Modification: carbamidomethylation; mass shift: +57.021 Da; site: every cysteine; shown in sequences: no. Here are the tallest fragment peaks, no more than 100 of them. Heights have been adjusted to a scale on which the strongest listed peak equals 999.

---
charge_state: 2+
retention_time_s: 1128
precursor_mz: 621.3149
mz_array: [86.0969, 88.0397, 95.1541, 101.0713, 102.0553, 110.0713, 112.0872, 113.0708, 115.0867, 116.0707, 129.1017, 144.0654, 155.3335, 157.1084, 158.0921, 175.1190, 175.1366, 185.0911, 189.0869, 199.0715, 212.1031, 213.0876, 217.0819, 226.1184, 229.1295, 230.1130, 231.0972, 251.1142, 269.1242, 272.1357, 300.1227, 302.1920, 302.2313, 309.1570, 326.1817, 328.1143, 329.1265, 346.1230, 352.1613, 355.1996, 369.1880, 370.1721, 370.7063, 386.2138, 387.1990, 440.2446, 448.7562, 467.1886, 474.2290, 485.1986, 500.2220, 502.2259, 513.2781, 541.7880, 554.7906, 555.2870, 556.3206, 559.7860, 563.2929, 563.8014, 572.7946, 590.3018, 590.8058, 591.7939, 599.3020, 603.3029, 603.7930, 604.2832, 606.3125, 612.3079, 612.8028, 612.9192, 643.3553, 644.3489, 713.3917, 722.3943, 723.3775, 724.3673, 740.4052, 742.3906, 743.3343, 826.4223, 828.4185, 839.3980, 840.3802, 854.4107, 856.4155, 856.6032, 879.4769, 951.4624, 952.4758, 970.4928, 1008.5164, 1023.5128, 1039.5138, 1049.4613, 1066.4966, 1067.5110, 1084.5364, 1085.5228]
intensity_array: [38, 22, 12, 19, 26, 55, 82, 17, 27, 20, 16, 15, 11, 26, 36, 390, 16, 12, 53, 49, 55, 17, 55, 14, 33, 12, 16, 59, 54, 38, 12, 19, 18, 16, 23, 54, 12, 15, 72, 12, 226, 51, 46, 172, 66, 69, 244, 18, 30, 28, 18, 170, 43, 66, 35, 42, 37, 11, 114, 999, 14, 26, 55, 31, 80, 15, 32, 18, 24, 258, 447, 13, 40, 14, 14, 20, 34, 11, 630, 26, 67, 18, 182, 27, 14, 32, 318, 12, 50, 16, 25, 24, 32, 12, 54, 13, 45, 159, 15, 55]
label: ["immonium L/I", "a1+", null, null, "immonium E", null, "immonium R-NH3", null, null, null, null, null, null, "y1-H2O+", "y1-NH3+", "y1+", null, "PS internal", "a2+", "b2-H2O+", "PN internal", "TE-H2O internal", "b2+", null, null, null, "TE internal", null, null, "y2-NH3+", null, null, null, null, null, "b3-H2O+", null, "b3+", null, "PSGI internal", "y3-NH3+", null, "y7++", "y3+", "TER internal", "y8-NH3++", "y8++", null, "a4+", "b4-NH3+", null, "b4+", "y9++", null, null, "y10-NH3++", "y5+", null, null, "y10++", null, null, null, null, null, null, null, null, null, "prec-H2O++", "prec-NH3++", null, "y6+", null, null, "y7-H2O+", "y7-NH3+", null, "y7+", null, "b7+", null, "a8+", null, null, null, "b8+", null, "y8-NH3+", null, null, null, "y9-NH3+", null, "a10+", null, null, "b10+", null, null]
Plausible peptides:
1. DTERPSGIPNR, probability 0.99
Modified residues: none
Precursor error: -0.6 ppm
Cleavages seen: 9 of 10
Observed mass: 1240.615 Da
Residues whose order the peaks leave open: P9-N10

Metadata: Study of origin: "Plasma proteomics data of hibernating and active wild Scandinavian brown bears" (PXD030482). Origin (species): Ursus arctos arctos. Sample details: material: blood plasma (EDTA); extract: 50K MWCO filter permeate. Protease: trypsin. For these measurements the instrument was Q Exactive HF and fragmentation was done by HCD.